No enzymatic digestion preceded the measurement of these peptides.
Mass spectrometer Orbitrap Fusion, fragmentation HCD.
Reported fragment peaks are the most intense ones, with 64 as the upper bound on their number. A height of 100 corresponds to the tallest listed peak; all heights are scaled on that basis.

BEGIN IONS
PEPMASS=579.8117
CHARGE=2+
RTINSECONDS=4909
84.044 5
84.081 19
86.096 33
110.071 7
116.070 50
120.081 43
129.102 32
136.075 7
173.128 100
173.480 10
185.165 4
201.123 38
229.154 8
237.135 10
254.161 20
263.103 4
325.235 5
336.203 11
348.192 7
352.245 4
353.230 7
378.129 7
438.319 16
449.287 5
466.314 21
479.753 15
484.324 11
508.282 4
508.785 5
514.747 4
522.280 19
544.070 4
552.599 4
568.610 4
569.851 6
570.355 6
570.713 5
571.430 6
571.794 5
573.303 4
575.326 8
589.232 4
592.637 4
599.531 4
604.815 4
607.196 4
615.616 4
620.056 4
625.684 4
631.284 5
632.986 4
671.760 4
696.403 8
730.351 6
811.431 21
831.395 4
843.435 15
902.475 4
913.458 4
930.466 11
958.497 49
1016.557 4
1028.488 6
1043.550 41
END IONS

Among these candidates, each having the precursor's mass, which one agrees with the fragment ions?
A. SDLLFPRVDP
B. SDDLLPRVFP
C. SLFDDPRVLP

C

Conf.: 99%
Annotated peaks:
a2	173.128
y1	116.070
y8	958.497
immonium F	120.081
b9	1043.550
b2	201.123
immonium L/I	86.096
y7	811.431
y4-H2O	466.314
internal PR	254.161
b9++	522.280
y8++	479.753
b8	930.466
y4	484.324
y2	229.154
y6	696.403
b3	348.192
internal PRV	353.230
internal FDD	378.129
b7	831.395
internal FD	263.103
a8	902.475